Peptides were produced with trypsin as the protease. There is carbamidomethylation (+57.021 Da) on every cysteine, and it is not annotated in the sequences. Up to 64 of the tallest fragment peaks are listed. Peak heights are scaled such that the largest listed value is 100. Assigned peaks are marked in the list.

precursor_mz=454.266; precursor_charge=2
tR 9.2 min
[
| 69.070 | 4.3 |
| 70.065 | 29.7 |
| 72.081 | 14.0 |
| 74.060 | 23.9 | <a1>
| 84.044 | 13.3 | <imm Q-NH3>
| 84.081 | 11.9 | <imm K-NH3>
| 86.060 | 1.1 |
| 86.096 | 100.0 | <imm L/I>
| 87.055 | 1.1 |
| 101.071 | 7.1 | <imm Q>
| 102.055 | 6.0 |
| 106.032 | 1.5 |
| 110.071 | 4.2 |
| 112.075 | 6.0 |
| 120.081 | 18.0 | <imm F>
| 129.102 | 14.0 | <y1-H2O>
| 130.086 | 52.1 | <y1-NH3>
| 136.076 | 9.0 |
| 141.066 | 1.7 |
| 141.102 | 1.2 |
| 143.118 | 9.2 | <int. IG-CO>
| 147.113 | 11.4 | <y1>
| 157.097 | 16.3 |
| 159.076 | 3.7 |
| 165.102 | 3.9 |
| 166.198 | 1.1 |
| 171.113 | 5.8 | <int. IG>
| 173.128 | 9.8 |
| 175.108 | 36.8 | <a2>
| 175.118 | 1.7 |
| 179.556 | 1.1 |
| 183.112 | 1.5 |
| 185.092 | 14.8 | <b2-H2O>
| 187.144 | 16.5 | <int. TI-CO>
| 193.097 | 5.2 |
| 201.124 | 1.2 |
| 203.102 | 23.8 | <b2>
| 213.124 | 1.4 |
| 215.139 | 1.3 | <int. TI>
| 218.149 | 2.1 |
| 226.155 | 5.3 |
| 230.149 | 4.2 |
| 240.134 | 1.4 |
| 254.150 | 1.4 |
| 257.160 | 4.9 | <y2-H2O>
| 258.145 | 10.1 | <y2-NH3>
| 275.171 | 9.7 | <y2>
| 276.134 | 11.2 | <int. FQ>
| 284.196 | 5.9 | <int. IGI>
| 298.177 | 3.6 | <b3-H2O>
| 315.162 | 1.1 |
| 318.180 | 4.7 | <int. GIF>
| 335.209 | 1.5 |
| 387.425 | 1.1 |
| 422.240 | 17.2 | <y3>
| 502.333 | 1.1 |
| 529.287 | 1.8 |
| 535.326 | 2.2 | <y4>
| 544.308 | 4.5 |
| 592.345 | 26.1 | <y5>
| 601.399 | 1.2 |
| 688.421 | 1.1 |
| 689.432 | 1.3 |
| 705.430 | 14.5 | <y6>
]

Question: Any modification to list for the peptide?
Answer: Negative.

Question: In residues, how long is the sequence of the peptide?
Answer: The peptide is 8 residues long.

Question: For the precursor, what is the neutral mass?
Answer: (m/z − 1.00728) × 2 = 906.517 Da.

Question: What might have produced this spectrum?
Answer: TTIGIFQK, 99%

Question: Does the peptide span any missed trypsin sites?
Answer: No, none.